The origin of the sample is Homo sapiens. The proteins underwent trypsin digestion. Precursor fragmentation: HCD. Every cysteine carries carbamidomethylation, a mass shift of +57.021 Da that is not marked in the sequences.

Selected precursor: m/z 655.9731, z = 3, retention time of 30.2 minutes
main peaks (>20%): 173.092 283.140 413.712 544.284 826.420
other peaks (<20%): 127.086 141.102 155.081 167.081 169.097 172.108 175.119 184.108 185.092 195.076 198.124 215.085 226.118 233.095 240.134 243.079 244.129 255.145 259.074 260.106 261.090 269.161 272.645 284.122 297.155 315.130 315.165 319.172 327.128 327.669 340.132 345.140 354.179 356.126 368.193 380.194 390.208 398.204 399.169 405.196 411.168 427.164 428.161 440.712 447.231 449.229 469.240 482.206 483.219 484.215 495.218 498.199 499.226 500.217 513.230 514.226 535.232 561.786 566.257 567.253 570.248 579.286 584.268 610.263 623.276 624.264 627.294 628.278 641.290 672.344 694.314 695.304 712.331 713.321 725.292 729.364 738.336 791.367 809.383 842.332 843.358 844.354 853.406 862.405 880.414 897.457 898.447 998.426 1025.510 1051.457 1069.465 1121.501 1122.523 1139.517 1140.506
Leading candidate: Q[Deamidated]MPAAQDTPGAAPGQPGAGSR, probability 0.98
Mods: deamidation on Q1
Calculated mass: 1964.9010 Da
Precursor mass error: -1.8 ppm
Backbone bonds with an ion: 15 of 20
From protein: Regulator of G-protein signaling 20 (RGS20, O76081)
Species: Homo sapiens
Measured neutral mass: 1964.897 Da
Fragment assignments: 127.086 is internal PG-CO, 141.102 is internal PA-CO, 155.081 is internal PG, 169.097 is internal PA, 175.119 is y1, 198.124 is internal QP-CO, 226.118 is internal QP, 233.095 is a2, 240.134 is internal PAA, 243.079 is b2-H2O, 261.090 is b2, 272.645 is y6²⁺, 283.140 is internal PGQ, 297.155 is internal PGAA, 315.130 is internal AQD, 319.172 is y3, 327.128 is internal QDT-H2O, 327.669 is y7-H2O²⁺, 340.132 is b3-H2O, 345.140 is internal QDT, 354.179 is internal APGQ, 368.193 is internal PAAQ, 380.194 is internal PGQP, 390.208 is y4, 405.196 is y9-NH3²⁺, 411.168 is b4-H2O, 413.712 is y9²⁺, 440.712 is y10-NH3²⁺, 447.231 is y5, 449.229 is y10²⁺, 482.206 is b5-H2O, 483.219 is internal PAAQD, 500.217 is b5, 544.284 is y6, 561.786 is y13²⁺, 584.268 is internal PAAQDT, 610.263 is b6-H2O, 628.278 is b6, 672.344 is y7, 712.331 is y8-NH3, 725.292 is b7-H2O, 729.364 is y8, 809.383 is y9-NH3, 826.420 is y9, 844.354 is b8, 853.406 is y19²⁺, 897.457 is y10, 998.426 is b10, 1025.510 is y12, 1051.457 is b11-H2O, 1069.465 is b11, 1140.506 is b12